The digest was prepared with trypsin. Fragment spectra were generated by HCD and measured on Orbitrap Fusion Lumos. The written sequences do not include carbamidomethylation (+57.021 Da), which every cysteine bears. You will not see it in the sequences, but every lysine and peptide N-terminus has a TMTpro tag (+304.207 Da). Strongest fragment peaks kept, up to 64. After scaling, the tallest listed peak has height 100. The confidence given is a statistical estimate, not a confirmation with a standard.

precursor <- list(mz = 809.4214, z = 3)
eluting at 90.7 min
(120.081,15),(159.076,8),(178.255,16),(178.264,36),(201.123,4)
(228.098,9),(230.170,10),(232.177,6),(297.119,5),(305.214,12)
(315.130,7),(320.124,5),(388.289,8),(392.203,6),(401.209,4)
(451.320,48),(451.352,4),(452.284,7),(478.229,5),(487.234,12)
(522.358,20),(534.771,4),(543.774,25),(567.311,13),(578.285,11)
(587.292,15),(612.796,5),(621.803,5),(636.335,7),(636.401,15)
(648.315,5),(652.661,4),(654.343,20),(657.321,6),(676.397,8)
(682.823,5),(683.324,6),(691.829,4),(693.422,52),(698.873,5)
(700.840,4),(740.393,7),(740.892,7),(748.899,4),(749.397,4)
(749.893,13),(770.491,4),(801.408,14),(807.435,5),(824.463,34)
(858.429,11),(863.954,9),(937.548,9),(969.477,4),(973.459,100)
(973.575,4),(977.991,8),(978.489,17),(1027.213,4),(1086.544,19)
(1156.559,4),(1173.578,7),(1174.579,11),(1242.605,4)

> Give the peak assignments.
451.320 -> y1+ +K, 522.358 -> y2+ +A, 636.401 -> y3+ +N, 693.422 -> y4+ +G, 824.463 -> y5+ +M, 937.548 -> y6+ +I, 452.284 -> b1+ +F, 567.311 -> b2+ +D, 654.343 -> b3+ +S, 801.408 -> b4+ +F, 858.429 -> b5+ +G, 973.459 -> b6+ +D, 1086.544 -> b7+ +L, 1173.578 -> b8+ +S, 676.397 -> y4-NH3+, 807.435 -> y5-NH3+, 636.335 -> b3-H2O+, 1242.605 -> b9-H2O+, 159.076 -> int. SA, 201.123 -> int. LS, 320.124 -> int. FGD, 120.081 -> immonium F, 305.214 -> whole tag

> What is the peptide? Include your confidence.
{"FDSFGDLSSASAIMGNAK": "99%"}

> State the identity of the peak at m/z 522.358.
m/z 522.358 represents y2+, namely the last 2 residues (AK), charge 1+.

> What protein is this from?
Hemoglobin subunit beta-1 (Hbb-b1, P02088), residues 43 to 60; it is shared, with other genes numbering 3.

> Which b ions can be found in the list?
b1, b2, b3, b4, b5, b6, b7 and b8.